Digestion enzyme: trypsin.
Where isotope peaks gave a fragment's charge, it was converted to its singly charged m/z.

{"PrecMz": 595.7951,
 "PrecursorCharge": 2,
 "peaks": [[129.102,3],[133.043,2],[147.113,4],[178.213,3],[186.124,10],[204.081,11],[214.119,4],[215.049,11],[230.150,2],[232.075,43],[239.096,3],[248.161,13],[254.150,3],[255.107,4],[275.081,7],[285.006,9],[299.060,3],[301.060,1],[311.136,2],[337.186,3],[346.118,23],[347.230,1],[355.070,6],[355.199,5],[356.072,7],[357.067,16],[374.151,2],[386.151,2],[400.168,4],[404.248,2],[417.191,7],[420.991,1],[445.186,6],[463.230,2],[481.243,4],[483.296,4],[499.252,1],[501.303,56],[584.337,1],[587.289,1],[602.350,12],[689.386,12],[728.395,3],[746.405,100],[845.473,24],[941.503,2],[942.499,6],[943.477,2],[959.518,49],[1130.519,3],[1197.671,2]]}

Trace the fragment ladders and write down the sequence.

The 2+ precursor ion, m/z 595.7951, has neutral mass 1189.576 Da.

Stepping through the y ions from the C-terminus, beginning from water plus a proton (19.018):
y1 147.113: +128.095 = K
y2 248.161: +101.048 = T
y3 347.230: +99.069 = V
y4 404.248: +57.018 = G
y5 501.303: +97.055 = P
y6 602.350: +101.047 = T
y7 689.386: +87.036 = S
y8 746.405: +57.019 = G
y9 845.473: +99.068 = V
y10 959.518: +114.045 = N
What is left from the last y ion to MH+: 231.06 = maybe A + C(+57.02); order not shown

b series read N-terminus first; origin at a proton (1.007):
b2 232.075: +231.068 = maybe A + C(+57.02); order not shown
b3 346.118: +114.043 = N
b4 445.186: +99.068 = V

Together the steps give [231.068]NVGSTPGVTK, with each open stretch written as its mass.

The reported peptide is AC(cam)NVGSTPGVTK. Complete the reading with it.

AC(cam) weighs 231.068, for the gap of 231.068.
Total: 1189.576 Da calculated, 1189.576 Da from the precursor.

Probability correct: 99%
Labelled peaks:
- 746.41: y8
- 501.30: y5
- 959.52: y10
- 232.08: b2
- 845.47: y9
- 346.12: b3
- 248.16: y2
- 689.39: y7
- 602.35: y6
- 204.08: a2
- 186.12: int. NV-CO
- 417.19: a4
- 275.08: int. C(cam)N
- 445.19: b4
- 355.20: int. TPGV
- 214.12: int. NV
- 147.11: y1
- 483.30: y5-H2O
- 254.15: int. PGV
- 728.40: y8-H2O
- 129.10: y1-H2O
- 374.15: int. C(cam)NV
- 230.15: y2-H2O
- 941.50: y10-H2O
- 404.25: y4
- 133.04: imm. C(cam)
- 584.34: y6-H2O
- 347.23: y3